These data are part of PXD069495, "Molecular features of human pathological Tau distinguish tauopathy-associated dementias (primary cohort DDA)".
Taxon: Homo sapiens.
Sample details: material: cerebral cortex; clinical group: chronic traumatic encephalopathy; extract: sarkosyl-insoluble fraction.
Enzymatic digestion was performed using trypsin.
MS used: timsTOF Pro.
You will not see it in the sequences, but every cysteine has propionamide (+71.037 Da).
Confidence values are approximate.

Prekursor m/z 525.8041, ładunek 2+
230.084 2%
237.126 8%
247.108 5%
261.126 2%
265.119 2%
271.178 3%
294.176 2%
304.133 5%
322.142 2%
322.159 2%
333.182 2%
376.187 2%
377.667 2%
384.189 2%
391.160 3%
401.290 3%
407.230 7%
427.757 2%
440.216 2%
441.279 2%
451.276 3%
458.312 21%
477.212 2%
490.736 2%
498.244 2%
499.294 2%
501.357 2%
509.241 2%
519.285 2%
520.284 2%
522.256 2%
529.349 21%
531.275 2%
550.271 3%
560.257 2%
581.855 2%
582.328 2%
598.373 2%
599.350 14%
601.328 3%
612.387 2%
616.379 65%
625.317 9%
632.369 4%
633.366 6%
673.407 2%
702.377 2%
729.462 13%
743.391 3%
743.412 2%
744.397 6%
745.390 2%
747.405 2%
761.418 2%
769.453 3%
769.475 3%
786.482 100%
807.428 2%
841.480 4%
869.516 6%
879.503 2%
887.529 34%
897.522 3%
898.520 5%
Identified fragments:
237.126  a2
247.108  b2-H2O
265.119  b2
271.178  y2-NH3
304.133  b3-H2O
322.142  b3
401.290  y3
441.279  y4-NH3
458.312  y4
522.256  b5
529.349  y5
598.373  y6-H2O
599.350  y6-NH3
616.379  y6
729.462  y7
745.390  b8-H2O
769.453  y8-NH3
786.482  y8
869.516  y9-H2O
887.529  y9
Match: YTGLSAGLLR
How sure: 99%
Modifications: none
Calculated mass: 1049.5869 Da
Intensity explained: 72%
Bonds covered: 7 of 9
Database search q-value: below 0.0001
Taxon: Homo sapiens
Neutral mass: 1049.594 Da
Peptide ends: one end was not made by the enzyme
Order not shown by the fragments: L8-R10